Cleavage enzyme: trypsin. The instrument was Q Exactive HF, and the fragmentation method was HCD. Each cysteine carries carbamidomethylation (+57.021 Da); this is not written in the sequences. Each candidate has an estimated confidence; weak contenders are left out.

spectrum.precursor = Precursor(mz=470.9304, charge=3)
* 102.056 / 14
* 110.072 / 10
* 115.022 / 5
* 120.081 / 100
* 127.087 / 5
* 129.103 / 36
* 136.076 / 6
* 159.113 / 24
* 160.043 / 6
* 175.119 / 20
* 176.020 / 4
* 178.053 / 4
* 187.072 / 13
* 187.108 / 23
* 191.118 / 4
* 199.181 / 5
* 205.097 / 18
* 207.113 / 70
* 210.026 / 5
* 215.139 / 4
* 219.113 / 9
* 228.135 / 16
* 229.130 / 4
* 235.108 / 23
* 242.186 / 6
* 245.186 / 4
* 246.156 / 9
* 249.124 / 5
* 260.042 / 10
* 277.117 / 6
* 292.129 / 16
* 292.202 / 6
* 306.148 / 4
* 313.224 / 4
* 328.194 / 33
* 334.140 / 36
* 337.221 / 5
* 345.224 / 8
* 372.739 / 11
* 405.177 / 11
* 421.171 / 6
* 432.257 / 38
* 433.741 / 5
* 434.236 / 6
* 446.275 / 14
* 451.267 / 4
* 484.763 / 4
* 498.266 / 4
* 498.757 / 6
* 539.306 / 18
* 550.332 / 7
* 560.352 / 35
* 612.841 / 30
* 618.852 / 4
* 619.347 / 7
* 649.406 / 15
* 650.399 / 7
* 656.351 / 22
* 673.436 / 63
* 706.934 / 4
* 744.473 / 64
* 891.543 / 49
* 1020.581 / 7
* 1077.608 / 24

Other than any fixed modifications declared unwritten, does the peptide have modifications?
Modifications to report: none.

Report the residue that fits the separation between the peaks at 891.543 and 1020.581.
The residue mass of glutamate (E) is 129.043, which matches the gap of 129.038.

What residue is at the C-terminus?
It is arginine (R).

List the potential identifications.
VSFGEFALKSVAR
ID confidence: near certain

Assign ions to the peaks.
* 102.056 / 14 E immonium
* 110.072 / 10 ?
* 115.022 / 5 ?
* 120.081 / 100 F immonium
* 127.087 / 5 ?
* 129.103 / 36 ?
* 136.076 / 6 ?
* 159.113 / 24 a2
* 160.043 / 6 ?
* 175.119 / 20 y1
* 176.020 / 4 ?
* 178.053 / 4 ?
* 187.072 / 13 internal GE
* 187.108 / 23 b2
* 191.118 / 4 internal FA-CO
* 199.181 / 5 ?
* 205.097 / 18 internal FG
* 207.113 / 70 internal SF-CO
* 210.026 / 5 ?
* 215.139 / 4 ?
* 219.113 / 9 internal FA
* 228.135 / 16 ?
* 229.130 / 4 y2-NH3
* 235.108 / 23 internal SF
* 242.186 / 6 internal LK
* 245.186 / 4 ?
* 246.156 / 9 y2
* 249.124 / 5 internal EF-CO
* 260.042 / 10 ?
* 277.117 / 6 internal EF
* 292.129 / 16 internal SFG
* 292.202 / 6 ?
* 306.148 / 4 ?
* 313.224 / 4 internal ALK
* 328.194 / 33 y3-NH3
* 334.140 / 36 internal FGE
* 337.221 / 5 y6++
* 345.224 / 8 y3
* 372.739 / 11 y7++
* 405.177 / 11 internal GEFA
* 421.171 / 6 internal SFGE
* 432.257 / 38 y4
* 433.741 / 5 ?
* 434.236 / 6 ?
* 446.275 / 14 y8++
* 451.267 / 4 ?
* 484.763 / 4 ?
* 498.266 / 4 ?
* 498.757 / 6 ?
* 539.306 / 18 y10++
* 550.332 / 7 ?
* 560.352 / 35 y5
* 612.841 / 30 y11++
* 618.852 / 4 ?
* 619.347 / 7 ?
* 649.406 / 15 ?
* 650.399 / 7 ?
* 656.351 / 22 y12++
* 673.436 / 63 y6
* 706.934 / 4 ?
* 744.473 / 64 y7
* 891.543 / 49 y8
* 1020.581 / 7 y9
* 1077.608 / 24 y10